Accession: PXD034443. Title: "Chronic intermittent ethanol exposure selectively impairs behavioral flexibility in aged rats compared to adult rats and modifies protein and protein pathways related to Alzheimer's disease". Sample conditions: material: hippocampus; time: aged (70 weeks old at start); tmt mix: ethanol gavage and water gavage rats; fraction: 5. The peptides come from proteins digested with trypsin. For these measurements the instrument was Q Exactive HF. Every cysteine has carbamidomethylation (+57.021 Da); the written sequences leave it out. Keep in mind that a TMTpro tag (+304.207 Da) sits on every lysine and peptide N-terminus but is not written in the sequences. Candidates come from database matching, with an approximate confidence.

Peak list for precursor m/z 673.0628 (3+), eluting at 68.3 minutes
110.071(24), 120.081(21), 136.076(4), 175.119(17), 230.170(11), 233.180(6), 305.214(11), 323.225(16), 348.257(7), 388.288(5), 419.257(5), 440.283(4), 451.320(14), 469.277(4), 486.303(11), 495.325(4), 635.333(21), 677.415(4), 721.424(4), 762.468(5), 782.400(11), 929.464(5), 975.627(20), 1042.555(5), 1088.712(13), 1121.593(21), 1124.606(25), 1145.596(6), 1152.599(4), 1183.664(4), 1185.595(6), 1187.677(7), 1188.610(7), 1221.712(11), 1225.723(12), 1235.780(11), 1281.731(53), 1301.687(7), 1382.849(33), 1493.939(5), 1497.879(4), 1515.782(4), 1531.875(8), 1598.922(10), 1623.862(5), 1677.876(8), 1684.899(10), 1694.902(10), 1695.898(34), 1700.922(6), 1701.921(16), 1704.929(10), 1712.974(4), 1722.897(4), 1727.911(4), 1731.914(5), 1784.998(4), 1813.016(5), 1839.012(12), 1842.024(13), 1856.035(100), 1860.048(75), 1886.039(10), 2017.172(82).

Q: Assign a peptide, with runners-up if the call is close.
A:
1) NTDFFIGKPTLR - 0.99

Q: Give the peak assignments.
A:
immonium F	120.081
y1	175.119
intact tag	305.214
b1	419.257
y4-NH3	469.277
y4	486.303
b3	635.333
b4	782.400
b5	929.464
y6	975.627
b6	1042.555
y7	1088.712
y8	1235.780
y9	1382.849
y10	1497.879
b8	1531.875
y11	1598.922
prec	2017.172

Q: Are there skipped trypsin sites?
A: None present.